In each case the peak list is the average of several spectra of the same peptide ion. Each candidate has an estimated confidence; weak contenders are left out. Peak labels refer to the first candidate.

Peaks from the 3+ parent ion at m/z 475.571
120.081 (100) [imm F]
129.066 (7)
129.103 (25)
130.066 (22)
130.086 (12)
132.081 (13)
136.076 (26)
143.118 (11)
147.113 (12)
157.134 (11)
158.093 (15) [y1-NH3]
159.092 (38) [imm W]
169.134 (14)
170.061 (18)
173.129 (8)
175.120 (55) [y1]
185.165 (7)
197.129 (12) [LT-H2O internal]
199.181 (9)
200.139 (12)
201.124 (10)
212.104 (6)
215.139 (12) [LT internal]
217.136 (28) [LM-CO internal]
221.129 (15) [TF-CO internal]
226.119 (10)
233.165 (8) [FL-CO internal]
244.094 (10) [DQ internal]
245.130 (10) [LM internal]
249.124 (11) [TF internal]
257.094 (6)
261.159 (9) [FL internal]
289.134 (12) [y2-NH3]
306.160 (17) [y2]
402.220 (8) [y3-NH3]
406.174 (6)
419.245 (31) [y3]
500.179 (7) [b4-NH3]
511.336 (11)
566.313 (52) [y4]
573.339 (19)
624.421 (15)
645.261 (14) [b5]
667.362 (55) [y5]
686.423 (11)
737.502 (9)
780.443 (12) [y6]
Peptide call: WSDQQLTFLMR (0.99)
Mods: none | Theoretical neutral mass: 1423.6918 Da | Explained intensity: 63% | Cleavages seen: 6 of 10 | Protein: Aminopeptidase N (pepN, P04825) | Position in protein: 546-556

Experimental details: Sample organism: Escherichia coli. The fragments were produced by HCD.